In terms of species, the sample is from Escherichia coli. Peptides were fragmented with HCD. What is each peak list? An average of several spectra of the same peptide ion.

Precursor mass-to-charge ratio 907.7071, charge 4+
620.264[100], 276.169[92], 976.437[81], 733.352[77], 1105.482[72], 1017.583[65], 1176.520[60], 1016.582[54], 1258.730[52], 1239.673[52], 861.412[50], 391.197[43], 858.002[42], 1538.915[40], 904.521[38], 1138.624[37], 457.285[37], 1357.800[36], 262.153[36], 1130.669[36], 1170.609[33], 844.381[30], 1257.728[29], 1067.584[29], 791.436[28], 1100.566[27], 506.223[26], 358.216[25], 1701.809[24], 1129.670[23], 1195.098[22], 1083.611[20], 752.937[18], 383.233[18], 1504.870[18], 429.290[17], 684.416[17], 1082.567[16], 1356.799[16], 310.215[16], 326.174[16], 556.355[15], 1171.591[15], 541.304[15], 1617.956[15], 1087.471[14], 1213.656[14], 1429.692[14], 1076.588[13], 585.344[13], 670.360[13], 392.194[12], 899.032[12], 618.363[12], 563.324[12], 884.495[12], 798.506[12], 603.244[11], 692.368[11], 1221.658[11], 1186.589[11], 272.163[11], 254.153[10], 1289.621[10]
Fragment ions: 620.264 is y5 | 276.169 is int(KF) | 976.437 is y8 | 733.352 is y6 | 1105.482 is y9 | 1176.520 is y10 | 1239.673 is b11 | 861.412 is y7 | 391.197 is y3 | 904.521 is b8 | 1138.624 is b10 | 262.153 is y2 | 844.381 is y7-NH3 | 1067.584 is b9 | 791.436 is b7 | 506.223 is y4 | 1701.809 is y15 | 1195.098 is y21^2+ | 383.233 is b4-NH3 | 326.174 is int(PEV) | 541.304 is int(PEVSK) | 1087.471 is y9-H2O | 392.194 is y3 M+1 | 563.324 is b5 | 603.244 is y5-NH3 | 692.368 is b6 | 1221.658 is b11-H2O
Rank 1: GKTLYEVLYATPEVSKFPVSELAEDQLNDESR (confident)
Calculated monoisotopic mass: 3626.7992 Da; Protein match: Periplasmic nitrate reductase (napA, P33937); Residues the ladder does not order: G1-Y5, P12-F17, P18-L22, S31-R32